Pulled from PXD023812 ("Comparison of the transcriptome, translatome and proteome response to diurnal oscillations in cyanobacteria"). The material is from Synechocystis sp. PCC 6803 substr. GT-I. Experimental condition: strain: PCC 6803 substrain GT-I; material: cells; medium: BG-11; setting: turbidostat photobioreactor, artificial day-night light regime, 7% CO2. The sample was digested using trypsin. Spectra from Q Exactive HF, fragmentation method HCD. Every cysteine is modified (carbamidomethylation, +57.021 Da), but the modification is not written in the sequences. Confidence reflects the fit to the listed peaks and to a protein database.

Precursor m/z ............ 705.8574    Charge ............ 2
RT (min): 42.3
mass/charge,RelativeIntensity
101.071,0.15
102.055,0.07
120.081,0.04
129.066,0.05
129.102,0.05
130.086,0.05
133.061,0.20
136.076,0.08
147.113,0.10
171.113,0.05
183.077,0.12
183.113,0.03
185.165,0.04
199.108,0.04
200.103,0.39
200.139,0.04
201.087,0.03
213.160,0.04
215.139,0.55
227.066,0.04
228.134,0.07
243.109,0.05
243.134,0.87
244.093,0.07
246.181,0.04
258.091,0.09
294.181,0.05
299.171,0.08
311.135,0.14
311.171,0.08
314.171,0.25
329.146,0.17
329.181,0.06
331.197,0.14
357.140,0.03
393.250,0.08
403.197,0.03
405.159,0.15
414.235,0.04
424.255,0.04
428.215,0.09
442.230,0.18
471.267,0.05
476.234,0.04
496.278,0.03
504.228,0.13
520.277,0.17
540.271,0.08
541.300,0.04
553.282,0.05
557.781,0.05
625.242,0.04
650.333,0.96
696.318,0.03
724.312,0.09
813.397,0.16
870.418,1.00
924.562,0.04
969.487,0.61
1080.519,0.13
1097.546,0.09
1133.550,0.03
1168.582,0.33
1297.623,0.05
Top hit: IEAQVGYPCFVK, very strong, 99%
Mods: only the fixed ones
Formula: C65H99N15O18S
Calculated mass: 1409.7013 Da
Mass error: -0.8 ppm
Protein's organism: Synechocystis sp.
Neutral mass: 1409.700 Da
Order not fixed by the main ion series: none
Peak labels:
ion	m/z
y7	870.418
y5	650.333
b2	243.134
y8	969.487
a2	215.139
int. AQ	200.103
y10	1168.582
b3	314.171
b4	442.230
int. EAQ	329.146
y6	813.397
immonium Q	101.071
int. PCF	405.159
int. EAQ-18	311.135
int. PCFV	504.228
y9-17	1080.519
int. EA-18	183.077
y1	147.113
int. EAQV	428.215
int. PC	258.091
y9	1097.546
y3	393.250
int. AQV	299.171
immonium Y	136.076
immonium E	102.055
int. QV	228.134
y1-18	129.102
y11	1297.623
y4	553.282
y1-17	130.086
b5	541.300
immonium F	120.081
y2	246.181
int. QV-28	200.139
a4	414.235
int. EA	201.087